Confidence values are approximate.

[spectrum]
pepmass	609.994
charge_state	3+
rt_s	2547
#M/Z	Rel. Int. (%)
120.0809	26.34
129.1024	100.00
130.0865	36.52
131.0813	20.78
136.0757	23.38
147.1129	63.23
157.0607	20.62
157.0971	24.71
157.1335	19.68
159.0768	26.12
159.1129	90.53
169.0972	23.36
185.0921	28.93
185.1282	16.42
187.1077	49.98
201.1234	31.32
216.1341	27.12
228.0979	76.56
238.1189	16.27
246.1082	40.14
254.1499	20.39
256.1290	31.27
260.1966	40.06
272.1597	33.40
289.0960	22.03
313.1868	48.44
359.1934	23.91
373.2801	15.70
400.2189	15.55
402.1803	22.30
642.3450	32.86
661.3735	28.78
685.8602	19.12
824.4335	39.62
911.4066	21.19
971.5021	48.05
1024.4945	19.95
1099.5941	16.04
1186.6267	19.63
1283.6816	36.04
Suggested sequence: VSSALSPSKFYC[+57.0215]QLIK (confidence 99%)
Modified residues: carbamidomethylation on C12; Monoisotopic mass: 1826.9601 Da; Intensity explained: 94%; Cleavages seen: 11 of 15
Ions assigned:
- 120.0809: imm F
- 129.1024: y1-H2O
- 130.0865: y1-NH3
- 131.0813: int SA-CO
- 136.0757: imm Y
- 147.1129: y1
- 157.0971: int SP-CO
- 157.1335: int AL-CO
- 159.0768: int SA
- 159.1129: a2
- 169.0972: b2-H2O
- 185.0921: int SP
- 185.1282: int AL
- 187.1077: b2
- 201.1234: int LS
- 216.1341: int SK
- 228.0979: int SSA-H2O
- 246.1082: int SSA
- 254.1499: int SAL-H2O
- 256.1290: b3-H2O
- 260.1966: y2
- 272.1597: int SAL
- 289.0960: int C[+57.0215]Q
- 313.1868: int PSK
- 359.1934: int SSAL
- 373.2801: y3
- 400.2189: int SPSK
- 402.1803: int C[+57.0215]QL
- 642.3450: b7
- 661.3735: y5
- 685.8602: y11++
- 824.4335: y6
- 971.5021: y7
- 1099.5941: y8
- 1186.6267: y9
- 1283.6816: y10

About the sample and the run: Conditions of this sample: run type: standard. Precursors were fragmented using HCD. Material: synthetic peptides.